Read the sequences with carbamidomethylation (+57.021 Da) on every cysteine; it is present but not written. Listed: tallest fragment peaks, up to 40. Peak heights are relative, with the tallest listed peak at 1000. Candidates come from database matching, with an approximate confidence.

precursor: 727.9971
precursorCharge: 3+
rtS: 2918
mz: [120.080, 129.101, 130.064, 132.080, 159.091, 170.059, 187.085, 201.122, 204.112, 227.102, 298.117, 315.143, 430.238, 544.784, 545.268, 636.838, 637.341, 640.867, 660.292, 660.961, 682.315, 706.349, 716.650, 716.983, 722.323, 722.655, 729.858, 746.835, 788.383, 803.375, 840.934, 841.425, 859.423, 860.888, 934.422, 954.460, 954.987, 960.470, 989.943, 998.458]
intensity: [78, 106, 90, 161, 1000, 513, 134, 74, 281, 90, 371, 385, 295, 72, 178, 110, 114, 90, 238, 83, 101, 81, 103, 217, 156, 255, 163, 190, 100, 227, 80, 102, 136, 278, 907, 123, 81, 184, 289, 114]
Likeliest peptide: WQFDIECDKTAKDDSAPR
ID confidence: 99%
Modified residues: only the fixed ones
Calculated monoisotopic mass: 2180.9797 Da
Bond coverage: 13 of 17
Species: Homo sapiens
Observed mass: 2180.969 Da
Order taken from the database: C7-D8, S15-R18
Matched peaks:
- 120.080: immonium F
- 159.091: immonium W
- 298.117: b2-NH3
- 315.143: b2
- 430.238: y4
- 544.784: y10++
- 545.268: y5
- 660.292: y6
- 682.315: y12++
- 722.323: precursor-NH3+++
- 722.655: precursor-NH3+++ iso1
- 746.835: y13++
- 788.383: y7
- 803.375: y14++
- 859.423: y8
- 860.888: y15++
- 934.422: y16++
- 960.470: y9
- 989.943: y17-NH3++
- 998.458: y17++

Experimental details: The sample derives from Homo sapiens. Conditions of this sample: extract: whole proteome; method: triplex SILAC (light/medium/heavy), basic reversed-phase fractionation, Q Exactive; silac mix: light lenalidomide 1 uM, medium lenalidomide 10 uM, heavy DMSO; fraction: 22. The peptides result from digestion with trypsin. Method used for fragmentation: HCD.